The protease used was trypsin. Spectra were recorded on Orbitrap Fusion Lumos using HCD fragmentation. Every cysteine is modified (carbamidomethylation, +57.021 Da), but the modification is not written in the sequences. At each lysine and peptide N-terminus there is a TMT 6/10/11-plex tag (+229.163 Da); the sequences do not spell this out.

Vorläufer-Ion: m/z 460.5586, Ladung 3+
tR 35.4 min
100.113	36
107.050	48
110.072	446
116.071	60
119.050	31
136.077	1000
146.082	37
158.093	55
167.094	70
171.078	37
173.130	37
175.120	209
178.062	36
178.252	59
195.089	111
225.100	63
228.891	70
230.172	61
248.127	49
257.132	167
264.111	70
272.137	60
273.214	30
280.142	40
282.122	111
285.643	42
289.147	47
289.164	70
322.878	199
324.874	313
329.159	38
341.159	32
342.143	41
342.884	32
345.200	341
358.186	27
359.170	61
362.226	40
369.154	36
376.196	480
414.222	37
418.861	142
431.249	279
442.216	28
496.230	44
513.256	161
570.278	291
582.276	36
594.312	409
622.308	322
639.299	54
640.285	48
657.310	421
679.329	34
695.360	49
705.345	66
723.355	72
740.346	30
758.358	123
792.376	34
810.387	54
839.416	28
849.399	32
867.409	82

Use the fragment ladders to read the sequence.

With m/z 460.5586 and charge 3+, the precursor has a neutral mass of 1378.654 Da.

Stepping through the y ions from the C-terminus, beginning from water plus a proton (19.018):
y1 175.120: +156.102 = R
y2 289.164: +114.044 = N
y3 376.196: +87.032 = S
y4 513.256: +137.060 = H
y5 570.278: +57.022 = G
y6 657.310: +87.032 = S
y7 758.358: +101.048 = T
Whole peptide (MH+) minus the last y ion: 621.30 = a stretch of undetermined residues

b ladder as read from the N-terminus, with a proton (1.007) as the base:
b1 345.200: +344.193 = D with the terminal +229.16
b3 622.308: +277.108 = possibly N + Y (order not shown)
b4 723.355: +101.047 = T
b5 810.387: +87.032 = S
b6 867.409: +57.022 = G

That gives D<277.108>TSGHSNR; these steps do not settle the rest.

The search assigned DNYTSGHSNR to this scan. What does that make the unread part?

277.108 Da is NY, whose residues add up to 277.106.
Whole peptide: calculated 1378.643 Da, measured 1378.654.

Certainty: very strong, 99%
Peak labels:
  110.072 imm. H
  136.077 imm. Y
  158.093 y1-NH3+
  167.094 int. GH-CO
  175.120 y1+
  195.089 int. GH
  225.100 int. HS
  230.172 tag ion
  248.127 y4-H2O++
  257.132 y4++
  264.111 int. SGH-H2O
  272.137 y2-NH3+
  282.122 int. SGH
  285.643 y5++
  289.164 y2+
  329.159 y6++
  345.200 b1+
  358.186 y3-H2O+
  359.170 y3-NH3+
  369.154 int. SGHS
  376.196 y3+
  431.249 a2+
  442.216 b2-NH3+
  496.230 y4-NH3+
  513.256 y4+
  570.278 y5+
  594.312 a3+
  622.308 b3+
  639.299 y6-H2O+
  640.285 y6-NH3+
  657.310 y6+
  695.360 a4+
  705.345 b4-H2O+
  723.355 b4+
  740.346 y7-H2O+
  758.358 y7+
  792.376 b5-H2O+
  810.387 b5+
  839.416 a6+
  849.399 b6-H2O+
  867.409 b6+